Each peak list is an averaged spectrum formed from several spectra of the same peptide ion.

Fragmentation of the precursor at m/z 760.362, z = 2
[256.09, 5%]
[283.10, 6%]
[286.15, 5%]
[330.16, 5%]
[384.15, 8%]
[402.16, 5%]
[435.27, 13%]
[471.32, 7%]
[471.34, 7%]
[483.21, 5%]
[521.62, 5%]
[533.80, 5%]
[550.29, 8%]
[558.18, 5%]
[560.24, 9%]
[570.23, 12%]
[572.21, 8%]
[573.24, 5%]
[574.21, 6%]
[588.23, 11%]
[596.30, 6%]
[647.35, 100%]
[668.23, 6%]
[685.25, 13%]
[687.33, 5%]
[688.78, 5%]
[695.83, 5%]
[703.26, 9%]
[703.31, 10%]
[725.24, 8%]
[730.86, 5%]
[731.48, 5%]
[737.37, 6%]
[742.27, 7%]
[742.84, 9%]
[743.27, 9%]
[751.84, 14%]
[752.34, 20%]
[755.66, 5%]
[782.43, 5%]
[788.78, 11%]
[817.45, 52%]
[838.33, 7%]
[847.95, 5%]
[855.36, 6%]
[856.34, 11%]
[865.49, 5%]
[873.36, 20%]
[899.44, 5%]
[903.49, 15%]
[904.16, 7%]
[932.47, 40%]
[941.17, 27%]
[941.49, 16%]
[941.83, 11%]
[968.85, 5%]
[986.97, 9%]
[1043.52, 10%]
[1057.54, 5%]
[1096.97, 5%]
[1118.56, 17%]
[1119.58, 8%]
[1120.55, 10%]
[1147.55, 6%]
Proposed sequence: ETGNWDGIPDIFR, probability 99%
PTMs: none
Order not shown by the fragments: T2-N4, G7-I8, I11-R13
Assignments: b4-H2O+ at 384.15; b4+ at 402.16; y3+ at 435.27; y4+ at 550.29; a5+ at 560.24; b5-H2O+ at 570.23; b5+ at 588.23; y5+ at 647.35; b6-H2O+ at 685.25; y12-NH3++ at 687.33; y12++ at 695.83; b6+ at 703.26; b7-H2O+ at 742.27; b7-NH3+ at 743.27; p-NH3++ at 751.84; p-NH3++ 13C at 752.34; y7+ at 817.45; b8-H2O+ at 855.36; b8-NH3+ at 856.34; b8+ at 873.36; y8+ at 932.47; y9+ at 1118.56

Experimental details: Species sampled: Zea mays. Fragmentation was carried out by CID.